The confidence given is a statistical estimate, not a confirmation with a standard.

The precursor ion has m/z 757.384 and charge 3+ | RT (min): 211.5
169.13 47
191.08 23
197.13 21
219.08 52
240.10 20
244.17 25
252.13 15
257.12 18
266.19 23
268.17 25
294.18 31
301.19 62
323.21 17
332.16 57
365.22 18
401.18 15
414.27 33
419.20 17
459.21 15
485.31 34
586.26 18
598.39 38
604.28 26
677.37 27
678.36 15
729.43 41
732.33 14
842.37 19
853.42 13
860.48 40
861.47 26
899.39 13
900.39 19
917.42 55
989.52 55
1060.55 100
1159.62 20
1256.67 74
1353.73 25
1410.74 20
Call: M(+15.99)ALSGQQQGPPVAEMMLALGPK (confidence 0.99)
Modifications: oxidation on M1; Backbone bonds with an ion: 17 of 21; Protein: Nondiscriminating glutamyl-tRNA synthetase EARS2, mitochondrial (EARS2, Q5JPH6); Residues: 490-511; Neutral mass: 2269.130 Da; Order not fixed by the main ion series: M1-A2, G5-Q6, Q8-G9, P21-K22
Labelled peaks: 169.13 [internal PV-CO] | 191.08 [a(2)] | 197.13 [internal PV] | 219.08 [b(2)] | 244.17 [y(2)] | 252.13 [internal GPP] | 257.12 [internal QQ] | 268.17 [b(3)-CH4SO] | 294.18 [internal PPV] | 301.19 [y(3)] | 332.16 [b(3)] | 365.22 [y(7)^2+] | 401.18 [b(4)-H2O] | 414.27 [y(4)] | 419.20 [b(4)] | 485.31 [y(5)] | 598.39 [y(6)] | 604.28 [b(6)] | 677.37 [y(13)^2+] | 729.43 [y(7)] | 732.33 [b(7)] | 853.42 [b(9)-CH4SO] | 860.48 [y(8)] | 900.39 [b(9)-NH3] | 917.42 [b(9)] | 989.52 [y(9)] | 1060.55 [y(10)] | 1159.62 [y(11)] | 1256.67 [y(12)] | 1353.73 [y(13)]

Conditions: The sample is from Homo sapiens. Sample conditions: material: cell line; strain: OVCAR5. Proteins were digested with trypsin. Precursor fragmentation: HCD.